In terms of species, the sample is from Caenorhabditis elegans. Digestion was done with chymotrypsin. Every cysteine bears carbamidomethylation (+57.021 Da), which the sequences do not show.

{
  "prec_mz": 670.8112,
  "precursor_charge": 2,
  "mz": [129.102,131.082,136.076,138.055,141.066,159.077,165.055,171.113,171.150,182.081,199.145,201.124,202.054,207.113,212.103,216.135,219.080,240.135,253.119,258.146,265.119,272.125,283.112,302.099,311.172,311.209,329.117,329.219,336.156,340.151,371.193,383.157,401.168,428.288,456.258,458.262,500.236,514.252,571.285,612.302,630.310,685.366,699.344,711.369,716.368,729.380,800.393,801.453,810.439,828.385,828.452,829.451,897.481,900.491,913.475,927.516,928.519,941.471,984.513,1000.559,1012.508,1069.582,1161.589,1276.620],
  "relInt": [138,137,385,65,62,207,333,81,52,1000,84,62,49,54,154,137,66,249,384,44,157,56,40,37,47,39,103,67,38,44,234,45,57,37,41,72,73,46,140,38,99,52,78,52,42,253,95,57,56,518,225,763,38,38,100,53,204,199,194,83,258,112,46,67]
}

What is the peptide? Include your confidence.
DIRADQELAM(+15.99)Y (high, 99%)

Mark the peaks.
ion	m/z
y1	182.081
y2	329.117
b4	456.258
b5	571.285
b6	699.344
b7	828.385
b8	941.471
b9	1012.508
y2-64	265.119
y3-64	336.156
y10-64	1161.589
a2	201.124
a7	800.393
a8	913.475
a9	984.513
int QEL	371.193
immonium Y	136.076

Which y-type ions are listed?
y1 and y2.

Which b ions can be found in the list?
b4, b5, b6, b7, b8 and b9.